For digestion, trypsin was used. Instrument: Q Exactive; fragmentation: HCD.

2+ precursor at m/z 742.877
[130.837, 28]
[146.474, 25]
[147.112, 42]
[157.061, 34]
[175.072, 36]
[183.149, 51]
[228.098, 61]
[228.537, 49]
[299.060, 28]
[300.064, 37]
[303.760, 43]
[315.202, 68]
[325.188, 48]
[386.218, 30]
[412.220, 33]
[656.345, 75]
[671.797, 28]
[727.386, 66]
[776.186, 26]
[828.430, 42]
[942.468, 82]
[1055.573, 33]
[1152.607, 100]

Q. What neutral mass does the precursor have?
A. 1483.739 Da; that is (m/z − 1.00728) times 2.

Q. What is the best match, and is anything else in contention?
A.
1) SSASPLNTAGAAAGGPR: 99%

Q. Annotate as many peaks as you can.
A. b2-H2O 157.06 | b2 175.07 | b3-H2O 228.10 | internal PLN 325.19 | y4 386.22 | internal SPLN 412.22 | y8 656.35 | y9 727.39 | y10 828.43 | y11 942.47 | y12 1055.57 | y13 1152.61

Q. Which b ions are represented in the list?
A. b2.

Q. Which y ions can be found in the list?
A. y4, y8, y9, y10, y11, y12 and y13.